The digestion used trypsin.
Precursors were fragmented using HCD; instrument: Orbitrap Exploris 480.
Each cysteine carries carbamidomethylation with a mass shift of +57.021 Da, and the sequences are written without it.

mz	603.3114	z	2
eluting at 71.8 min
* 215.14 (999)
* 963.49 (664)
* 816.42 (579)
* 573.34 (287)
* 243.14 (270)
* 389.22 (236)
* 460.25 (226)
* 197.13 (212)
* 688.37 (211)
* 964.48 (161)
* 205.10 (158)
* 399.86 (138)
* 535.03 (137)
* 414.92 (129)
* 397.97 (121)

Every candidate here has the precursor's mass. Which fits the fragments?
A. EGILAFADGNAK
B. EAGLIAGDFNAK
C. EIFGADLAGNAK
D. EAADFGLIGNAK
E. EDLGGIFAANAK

Answer: C
The number of matched b and y ions is 1 for A, 0 for B, 7 for C, 1 for D and 0 for E.

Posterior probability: 99%
Assigned peaks:
205.10: internal-FG
215.14: a2
243.14: b2
389.22: y4
460.25: y5
573.34: y6
688.37: y7
816.42: y9
963.49: y10